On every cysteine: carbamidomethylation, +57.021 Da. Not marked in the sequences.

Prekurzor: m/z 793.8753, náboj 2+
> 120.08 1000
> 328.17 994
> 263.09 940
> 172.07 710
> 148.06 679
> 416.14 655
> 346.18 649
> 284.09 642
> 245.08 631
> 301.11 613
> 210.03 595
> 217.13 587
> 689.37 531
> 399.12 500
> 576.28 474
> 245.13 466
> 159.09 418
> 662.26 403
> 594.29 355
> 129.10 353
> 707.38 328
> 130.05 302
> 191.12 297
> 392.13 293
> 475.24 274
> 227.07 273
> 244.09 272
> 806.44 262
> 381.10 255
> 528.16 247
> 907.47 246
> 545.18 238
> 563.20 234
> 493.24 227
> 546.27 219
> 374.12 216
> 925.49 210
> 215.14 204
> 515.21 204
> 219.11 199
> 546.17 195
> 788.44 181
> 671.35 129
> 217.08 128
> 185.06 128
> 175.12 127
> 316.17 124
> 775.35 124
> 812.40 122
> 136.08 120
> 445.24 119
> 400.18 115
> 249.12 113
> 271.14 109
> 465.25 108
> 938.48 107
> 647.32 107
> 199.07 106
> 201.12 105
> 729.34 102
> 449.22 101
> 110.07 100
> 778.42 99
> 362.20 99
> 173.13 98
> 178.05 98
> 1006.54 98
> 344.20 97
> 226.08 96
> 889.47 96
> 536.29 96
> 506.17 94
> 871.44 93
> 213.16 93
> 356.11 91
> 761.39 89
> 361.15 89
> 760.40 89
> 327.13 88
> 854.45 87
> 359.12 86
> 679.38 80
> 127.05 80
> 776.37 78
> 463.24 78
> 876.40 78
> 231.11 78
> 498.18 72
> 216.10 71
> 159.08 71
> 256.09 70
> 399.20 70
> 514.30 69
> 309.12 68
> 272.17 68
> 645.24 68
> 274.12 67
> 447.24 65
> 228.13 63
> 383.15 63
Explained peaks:
| m/z | ion |
|---|---|
| 148.06 | y1 |
| 263.09 | y2 |
| 392.13 | y3 |
| 506.17 | y4 |
| 563.20 | y5 |
| 662.26 | y6 |
| 775.35 | y7 |
| 876.40 | y8 |
| 219.11 | b2 |
| 316.17 | b3 |
| 463.24 | b4 |
| 812.40 | b7 |
| 925.49 | b8 |
| 130.05 | y1-18 |
| 245.08 | y2-18 |
| 374.12 | y3-18 |
| 545.18 | y5-18 |
| 546.17 | y5-17 |
| 645.24 | y6-17 |
| 546.27 | b5-18 |
| 907.47 | b8-18 |
| 1006.54 | b9-18 |
| 191.12 | a2 |
| 271.14 | VGN internal |
| 301.11 | GNE internal |
| 328.17 | PFT-18 internal |
| 346.18 | PFT internal |
| 359.12 | NED internal |
| 400.18 | VGNE internal |
| 416.14 | GNED internal |
| 493.24 | PFTF internal |
| 594.29 | PFTFT internal |
| 707.38 | PFTFTL internal |
| 120.08 | F immonium |
Candidate sequences:
  FAPFTFTLVGNEDE, 99%
Mods: none
Error: +3.8 ppm
Intensity explained: 49%

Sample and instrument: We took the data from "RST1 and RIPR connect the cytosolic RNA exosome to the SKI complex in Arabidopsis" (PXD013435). Sample from Arabidopsis thaliana. Conditions of this sample: strain: Col-0; material: flower buds. Digestion was done with trypsin. Instrument for these spectra: Q Exactive.